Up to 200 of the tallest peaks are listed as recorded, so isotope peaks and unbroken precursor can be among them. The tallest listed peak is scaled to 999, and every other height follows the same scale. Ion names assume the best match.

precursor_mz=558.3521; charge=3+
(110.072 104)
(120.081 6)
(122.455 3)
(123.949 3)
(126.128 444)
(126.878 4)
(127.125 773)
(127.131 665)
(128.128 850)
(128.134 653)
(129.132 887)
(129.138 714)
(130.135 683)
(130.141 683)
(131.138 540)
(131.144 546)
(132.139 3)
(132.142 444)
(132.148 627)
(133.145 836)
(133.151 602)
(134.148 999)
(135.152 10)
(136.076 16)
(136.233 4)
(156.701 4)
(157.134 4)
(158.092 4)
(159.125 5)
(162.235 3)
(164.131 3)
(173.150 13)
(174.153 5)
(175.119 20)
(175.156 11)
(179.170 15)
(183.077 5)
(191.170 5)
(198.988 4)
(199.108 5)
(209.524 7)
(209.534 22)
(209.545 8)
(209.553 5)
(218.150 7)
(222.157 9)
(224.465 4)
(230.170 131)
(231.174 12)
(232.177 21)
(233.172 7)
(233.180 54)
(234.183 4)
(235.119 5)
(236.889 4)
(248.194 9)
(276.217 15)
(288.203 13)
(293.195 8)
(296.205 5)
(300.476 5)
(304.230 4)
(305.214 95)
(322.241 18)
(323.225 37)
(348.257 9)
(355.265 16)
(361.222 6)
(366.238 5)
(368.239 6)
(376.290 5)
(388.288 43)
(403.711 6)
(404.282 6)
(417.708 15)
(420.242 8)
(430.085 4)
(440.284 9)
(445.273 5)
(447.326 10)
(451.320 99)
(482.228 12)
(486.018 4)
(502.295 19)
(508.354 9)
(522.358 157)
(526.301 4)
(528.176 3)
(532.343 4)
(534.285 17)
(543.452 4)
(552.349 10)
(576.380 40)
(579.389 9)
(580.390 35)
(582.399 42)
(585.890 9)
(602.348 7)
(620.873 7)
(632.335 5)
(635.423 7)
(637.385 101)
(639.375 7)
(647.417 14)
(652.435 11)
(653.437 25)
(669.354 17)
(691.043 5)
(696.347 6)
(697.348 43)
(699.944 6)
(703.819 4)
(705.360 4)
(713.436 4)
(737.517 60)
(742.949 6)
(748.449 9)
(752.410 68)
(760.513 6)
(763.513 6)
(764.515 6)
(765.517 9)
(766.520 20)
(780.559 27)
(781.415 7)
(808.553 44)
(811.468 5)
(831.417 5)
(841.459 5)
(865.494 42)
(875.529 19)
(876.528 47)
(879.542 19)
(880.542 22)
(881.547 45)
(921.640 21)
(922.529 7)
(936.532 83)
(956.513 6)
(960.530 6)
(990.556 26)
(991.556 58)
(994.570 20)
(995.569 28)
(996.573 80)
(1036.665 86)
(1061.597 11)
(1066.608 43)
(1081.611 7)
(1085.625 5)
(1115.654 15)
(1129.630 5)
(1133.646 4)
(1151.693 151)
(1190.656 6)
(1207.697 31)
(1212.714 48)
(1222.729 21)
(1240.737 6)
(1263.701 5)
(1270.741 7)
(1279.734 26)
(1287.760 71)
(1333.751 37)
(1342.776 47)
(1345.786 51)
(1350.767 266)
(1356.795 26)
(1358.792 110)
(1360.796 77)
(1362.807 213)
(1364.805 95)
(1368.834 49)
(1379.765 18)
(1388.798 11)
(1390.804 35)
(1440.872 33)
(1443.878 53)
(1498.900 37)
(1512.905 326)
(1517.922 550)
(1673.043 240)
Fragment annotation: y1 +K[TMTpro] (451.320), y2 +A (522.358), y3 +D (637.385), y4 +D (752.410), y5 +L (865.494), y6 +A (936.532), b1 +[TMTpro]-K[TMTpro] (737.517), b2 +A (808.553), b3 +L (921.640), b4 +D (1036.665), b5 +D (1151.693), b6 +A (1222.729), a2 (780.559), prec-18(3+) (552.349), prec (1673.043), tag ion (305.214), tag reporter (126.128), tag reporter (127.125), tag reporter (127.131), tag reporter (128.128), tag reporter (128.134), tag reporter (129.132), tag reporter (129.138), tag reporter (130.135), tag reporter (130.141), tag reporter (131.138), tag reporter (131.144), tag reporter (132.139), tag reporter (132.142), tag reporter (132.148), tag reporter (133.145), tag reporter (133.151), tag reporter (134.148), tag reporter (135.152)
Putative peptide: [TMTpro]-K[TMTpro]ALDDAK[TMTpro]
Reliability: secure, 99%
PTMs: a TMTpro tag on the N-terminus, a TMTpro tag on K1 and a TMTpro tag on K7; Formula: C56[13C]21H132N12[15N]6O21; Calculated monoisotopic mass: 1672.0341 Da; Cleavages seen: 6 of 6; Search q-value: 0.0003; Source protein: Laminin subunit beta-2-like (LOC103065111, A0A9F2R7Z9); Organism: Python bivittatus; Residues the ladder does not order: none

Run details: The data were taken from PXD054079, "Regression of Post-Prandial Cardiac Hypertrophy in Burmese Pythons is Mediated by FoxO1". Material from Python bivittatus was analysed. The digesting enzyme was trypsin. Spectrometer: Q Exactive HF-X. Where isotope peaks gave a fragment's charge, it was converted to its singly charged m/z.